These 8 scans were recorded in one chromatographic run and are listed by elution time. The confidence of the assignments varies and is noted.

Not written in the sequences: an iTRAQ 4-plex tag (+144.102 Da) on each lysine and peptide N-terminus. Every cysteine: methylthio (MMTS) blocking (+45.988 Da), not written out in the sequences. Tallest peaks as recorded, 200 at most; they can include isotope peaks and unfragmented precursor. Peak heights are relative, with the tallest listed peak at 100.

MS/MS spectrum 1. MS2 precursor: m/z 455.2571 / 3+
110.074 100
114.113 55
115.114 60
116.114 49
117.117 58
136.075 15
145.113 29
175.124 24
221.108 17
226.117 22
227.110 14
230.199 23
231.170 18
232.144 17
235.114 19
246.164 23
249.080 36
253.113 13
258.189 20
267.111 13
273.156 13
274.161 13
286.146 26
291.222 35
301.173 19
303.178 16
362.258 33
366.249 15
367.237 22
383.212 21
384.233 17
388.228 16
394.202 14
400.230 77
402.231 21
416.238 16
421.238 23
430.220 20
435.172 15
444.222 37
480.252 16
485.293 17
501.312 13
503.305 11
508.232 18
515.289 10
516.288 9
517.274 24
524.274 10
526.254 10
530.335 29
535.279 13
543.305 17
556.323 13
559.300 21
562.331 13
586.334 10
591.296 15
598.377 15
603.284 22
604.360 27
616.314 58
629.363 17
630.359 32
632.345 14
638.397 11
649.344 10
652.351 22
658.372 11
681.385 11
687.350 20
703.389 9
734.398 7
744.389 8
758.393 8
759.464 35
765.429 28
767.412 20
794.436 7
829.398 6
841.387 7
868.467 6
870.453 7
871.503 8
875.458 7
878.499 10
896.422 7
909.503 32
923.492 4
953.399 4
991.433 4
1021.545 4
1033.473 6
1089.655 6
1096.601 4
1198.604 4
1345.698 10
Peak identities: none made
Candidate sequences: unassigned

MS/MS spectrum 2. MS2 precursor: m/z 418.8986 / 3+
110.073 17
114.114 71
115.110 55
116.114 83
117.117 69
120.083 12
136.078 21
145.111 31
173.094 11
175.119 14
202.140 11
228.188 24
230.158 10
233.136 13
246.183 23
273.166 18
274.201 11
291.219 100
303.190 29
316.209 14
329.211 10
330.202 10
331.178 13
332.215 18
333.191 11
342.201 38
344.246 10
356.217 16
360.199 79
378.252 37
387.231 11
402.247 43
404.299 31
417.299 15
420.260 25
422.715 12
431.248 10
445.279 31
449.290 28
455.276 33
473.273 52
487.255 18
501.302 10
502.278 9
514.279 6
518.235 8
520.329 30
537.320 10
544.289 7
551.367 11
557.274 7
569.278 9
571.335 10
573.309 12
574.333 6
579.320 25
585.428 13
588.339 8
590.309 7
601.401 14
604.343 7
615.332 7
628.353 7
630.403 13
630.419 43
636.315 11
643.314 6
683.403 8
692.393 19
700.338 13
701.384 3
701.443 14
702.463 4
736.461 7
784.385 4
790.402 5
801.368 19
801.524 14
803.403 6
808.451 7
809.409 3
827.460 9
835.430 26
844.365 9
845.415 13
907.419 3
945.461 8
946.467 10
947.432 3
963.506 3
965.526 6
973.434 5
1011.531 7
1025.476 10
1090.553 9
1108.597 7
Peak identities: none made
Candidate sequences: no confident match

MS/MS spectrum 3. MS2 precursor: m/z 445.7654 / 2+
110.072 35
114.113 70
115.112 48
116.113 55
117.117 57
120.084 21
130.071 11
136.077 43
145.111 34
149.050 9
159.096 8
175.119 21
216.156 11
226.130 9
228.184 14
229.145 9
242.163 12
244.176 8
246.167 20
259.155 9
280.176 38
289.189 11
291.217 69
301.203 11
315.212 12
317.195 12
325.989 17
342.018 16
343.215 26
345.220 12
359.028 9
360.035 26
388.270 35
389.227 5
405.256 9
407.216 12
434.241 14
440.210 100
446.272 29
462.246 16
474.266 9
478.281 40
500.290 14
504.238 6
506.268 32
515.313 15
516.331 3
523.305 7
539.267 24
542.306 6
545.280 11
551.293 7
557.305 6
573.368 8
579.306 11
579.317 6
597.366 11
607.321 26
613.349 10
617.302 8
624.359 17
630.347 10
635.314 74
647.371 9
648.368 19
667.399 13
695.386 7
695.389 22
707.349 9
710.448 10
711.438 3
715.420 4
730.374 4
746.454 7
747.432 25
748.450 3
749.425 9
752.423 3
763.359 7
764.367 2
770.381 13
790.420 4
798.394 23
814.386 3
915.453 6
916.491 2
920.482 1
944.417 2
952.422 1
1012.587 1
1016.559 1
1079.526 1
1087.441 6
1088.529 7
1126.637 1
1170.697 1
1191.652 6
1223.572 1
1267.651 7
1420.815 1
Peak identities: none made
Candidate sequences: none found

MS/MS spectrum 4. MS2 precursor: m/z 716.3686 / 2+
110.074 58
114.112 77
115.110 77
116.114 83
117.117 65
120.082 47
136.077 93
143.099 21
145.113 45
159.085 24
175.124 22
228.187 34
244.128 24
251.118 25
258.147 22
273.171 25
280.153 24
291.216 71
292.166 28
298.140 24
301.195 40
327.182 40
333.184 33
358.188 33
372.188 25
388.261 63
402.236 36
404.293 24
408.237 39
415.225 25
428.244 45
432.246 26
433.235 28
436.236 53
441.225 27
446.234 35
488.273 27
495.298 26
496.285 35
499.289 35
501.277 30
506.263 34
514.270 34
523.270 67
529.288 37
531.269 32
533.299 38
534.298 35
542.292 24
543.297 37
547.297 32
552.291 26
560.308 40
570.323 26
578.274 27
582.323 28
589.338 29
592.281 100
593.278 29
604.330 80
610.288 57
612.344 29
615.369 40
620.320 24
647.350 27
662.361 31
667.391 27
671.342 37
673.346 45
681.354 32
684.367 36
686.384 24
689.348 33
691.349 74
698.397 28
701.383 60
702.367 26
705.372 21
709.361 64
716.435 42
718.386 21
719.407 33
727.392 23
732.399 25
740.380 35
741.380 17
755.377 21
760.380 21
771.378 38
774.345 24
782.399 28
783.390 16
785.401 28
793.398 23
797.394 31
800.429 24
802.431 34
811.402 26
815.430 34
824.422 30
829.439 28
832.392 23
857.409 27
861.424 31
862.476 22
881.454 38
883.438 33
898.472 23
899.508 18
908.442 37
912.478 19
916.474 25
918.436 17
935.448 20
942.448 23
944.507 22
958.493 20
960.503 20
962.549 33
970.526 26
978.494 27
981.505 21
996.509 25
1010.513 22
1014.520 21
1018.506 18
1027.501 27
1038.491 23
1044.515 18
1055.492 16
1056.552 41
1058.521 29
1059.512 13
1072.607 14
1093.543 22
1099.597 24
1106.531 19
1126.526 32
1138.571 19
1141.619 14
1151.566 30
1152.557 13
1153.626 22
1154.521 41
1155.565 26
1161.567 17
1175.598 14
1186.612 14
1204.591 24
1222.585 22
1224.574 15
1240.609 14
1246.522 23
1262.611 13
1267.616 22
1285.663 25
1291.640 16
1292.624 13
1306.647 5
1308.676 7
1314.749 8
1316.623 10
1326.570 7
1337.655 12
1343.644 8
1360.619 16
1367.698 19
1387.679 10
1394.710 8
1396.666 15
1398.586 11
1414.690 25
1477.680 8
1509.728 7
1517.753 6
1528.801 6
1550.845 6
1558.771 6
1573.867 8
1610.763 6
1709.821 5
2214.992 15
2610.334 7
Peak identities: none made
Candidate sequences: unassigned

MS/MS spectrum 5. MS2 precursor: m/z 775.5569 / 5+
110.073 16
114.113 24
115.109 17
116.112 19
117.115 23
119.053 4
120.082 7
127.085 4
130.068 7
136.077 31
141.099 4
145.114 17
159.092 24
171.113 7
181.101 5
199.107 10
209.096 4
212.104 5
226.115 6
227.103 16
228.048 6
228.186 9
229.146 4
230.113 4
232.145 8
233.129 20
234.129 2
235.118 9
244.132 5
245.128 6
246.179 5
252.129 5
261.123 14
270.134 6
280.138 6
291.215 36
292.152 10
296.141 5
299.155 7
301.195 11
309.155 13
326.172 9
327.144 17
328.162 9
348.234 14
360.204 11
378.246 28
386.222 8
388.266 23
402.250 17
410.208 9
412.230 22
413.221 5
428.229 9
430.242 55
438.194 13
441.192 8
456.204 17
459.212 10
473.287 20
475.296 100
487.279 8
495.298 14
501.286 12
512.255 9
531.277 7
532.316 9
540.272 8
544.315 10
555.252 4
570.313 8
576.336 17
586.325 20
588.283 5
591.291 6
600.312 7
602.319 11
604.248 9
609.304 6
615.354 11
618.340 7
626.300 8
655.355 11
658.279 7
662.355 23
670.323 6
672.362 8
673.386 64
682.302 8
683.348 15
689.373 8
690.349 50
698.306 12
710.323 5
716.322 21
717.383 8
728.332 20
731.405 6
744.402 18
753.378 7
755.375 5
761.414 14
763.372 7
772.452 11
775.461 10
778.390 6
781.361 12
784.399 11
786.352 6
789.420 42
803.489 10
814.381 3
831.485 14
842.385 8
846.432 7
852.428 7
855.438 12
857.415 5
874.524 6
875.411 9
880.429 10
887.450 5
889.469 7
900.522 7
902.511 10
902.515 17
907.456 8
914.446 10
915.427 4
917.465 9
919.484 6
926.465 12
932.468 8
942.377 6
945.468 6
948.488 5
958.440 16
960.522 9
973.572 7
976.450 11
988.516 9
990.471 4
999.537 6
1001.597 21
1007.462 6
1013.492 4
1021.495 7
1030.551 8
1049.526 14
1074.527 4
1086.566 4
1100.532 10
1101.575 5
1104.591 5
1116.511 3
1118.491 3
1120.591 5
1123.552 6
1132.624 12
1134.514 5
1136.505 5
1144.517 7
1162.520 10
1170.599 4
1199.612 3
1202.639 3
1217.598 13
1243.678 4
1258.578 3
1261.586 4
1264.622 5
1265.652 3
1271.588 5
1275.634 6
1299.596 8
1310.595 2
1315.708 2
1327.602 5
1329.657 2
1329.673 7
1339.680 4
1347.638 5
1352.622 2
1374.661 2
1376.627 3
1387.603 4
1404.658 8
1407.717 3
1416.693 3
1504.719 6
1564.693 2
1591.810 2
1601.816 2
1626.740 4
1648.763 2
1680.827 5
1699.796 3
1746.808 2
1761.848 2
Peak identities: none made
Candidate sequences: unidentified

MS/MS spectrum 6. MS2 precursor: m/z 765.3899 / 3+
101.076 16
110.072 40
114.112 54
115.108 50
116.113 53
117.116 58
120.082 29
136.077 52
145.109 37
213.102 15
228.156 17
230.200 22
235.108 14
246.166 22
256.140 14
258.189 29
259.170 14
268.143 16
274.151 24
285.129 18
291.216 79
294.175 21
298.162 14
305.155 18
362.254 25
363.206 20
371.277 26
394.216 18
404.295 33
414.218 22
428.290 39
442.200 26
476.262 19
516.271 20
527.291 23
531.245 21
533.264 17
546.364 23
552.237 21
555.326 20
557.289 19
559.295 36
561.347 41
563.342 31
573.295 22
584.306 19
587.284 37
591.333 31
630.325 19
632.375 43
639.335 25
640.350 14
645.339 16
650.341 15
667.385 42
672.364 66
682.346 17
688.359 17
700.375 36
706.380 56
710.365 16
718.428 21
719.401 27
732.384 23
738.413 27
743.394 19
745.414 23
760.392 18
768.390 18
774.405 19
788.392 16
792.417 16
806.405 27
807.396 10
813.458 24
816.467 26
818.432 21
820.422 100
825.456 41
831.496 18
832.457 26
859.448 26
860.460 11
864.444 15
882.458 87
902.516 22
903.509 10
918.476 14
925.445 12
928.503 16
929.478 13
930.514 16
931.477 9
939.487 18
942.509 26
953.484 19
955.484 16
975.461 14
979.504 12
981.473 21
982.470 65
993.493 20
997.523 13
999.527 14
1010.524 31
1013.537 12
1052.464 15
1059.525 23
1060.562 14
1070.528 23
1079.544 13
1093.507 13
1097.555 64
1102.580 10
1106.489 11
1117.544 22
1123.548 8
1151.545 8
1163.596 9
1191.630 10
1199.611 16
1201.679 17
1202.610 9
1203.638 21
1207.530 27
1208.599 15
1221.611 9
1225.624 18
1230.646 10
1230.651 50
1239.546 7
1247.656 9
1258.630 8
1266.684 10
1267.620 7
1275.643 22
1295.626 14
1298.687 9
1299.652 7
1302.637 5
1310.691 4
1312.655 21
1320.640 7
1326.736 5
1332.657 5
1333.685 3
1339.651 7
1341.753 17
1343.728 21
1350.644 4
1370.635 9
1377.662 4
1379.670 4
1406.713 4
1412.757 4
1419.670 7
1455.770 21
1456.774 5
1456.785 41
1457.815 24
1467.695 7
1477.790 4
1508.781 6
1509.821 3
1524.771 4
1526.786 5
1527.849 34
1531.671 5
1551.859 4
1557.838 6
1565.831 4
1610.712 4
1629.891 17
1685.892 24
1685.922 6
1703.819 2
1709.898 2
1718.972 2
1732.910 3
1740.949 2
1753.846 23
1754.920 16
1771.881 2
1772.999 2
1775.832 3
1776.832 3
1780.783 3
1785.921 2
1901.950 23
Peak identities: none made
Candidate sequences: none found

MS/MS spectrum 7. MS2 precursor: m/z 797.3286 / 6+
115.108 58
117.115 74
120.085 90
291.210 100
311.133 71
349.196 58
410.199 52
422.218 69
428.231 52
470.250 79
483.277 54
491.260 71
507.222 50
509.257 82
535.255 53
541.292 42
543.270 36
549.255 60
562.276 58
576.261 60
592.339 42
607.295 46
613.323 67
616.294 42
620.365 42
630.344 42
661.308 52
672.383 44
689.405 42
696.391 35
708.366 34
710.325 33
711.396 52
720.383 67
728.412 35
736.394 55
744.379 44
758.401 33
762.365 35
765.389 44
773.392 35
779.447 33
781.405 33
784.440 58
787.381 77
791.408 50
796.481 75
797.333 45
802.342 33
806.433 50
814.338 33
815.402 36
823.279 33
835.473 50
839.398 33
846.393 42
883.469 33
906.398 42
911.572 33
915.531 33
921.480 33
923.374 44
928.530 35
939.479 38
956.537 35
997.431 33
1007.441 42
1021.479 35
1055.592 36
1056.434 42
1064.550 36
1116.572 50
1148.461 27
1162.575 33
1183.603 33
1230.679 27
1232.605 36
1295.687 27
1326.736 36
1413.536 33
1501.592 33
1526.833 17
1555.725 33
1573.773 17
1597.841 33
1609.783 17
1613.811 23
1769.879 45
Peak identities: none made
Candidate sequences: none found

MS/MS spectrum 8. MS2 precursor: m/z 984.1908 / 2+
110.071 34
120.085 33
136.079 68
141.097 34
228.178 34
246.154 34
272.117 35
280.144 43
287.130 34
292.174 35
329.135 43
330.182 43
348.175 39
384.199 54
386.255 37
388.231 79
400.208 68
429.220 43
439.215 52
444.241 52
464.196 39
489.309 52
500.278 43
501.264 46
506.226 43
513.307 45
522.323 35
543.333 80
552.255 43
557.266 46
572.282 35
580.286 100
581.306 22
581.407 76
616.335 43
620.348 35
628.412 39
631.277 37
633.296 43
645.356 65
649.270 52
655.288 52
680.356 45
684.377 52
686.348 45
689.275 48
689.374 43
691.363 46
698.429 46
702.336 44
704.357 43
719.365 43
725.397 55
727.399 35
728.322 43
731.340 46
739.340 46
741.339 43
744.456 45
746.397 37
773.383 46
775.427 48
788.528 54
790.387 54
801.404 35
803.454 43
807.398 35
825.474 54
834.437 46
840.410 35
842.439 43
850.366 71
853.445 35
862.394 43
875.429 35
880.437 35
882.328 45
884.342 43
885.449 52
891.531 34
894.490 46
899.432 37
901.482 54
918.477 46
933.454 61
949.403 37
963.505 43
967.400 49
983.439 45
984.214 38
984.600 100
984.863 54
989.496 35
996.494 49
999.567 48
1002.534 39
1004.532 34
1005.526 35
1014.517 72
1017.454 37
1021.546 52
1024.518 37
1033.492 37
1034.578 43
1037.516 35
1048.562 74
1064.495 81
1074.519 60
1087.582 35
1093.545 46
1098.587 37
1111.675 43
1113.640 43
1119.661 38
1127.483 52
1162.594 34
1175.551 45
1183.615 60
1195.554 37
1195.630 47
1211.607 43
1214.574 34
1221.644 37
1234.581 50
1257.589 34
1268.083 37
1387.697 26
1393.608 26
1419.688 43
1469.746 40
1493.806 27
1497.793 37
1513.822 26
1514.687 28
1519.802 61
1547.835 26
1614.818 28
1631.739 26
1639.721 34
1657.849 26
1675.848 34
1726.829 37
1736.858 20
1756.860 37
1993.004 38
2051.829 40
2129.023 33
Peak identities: none made
Candidate sequences: unidentified

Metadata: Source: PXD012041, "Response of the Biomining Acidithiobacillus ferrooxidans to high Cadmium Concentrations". Material from Acidithiobacillus ferrooxidans ATCC 53993 was analysed. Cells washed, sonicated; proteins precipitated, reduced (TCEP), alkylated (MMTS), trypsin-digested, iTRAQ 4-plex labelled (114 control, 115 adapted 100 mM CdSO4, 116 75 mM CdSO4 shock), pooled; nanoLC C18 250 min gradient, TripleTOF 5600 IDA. The sample: strain: ATCC 53993; material: cells; itraq mix: control (114), adapted to 100 mM CdSO4 (115), 60 min shock in 75 mM CdSO4 (116). Proteins were subjected to digestion with trypsin. Recorded on TripleTOF 5600.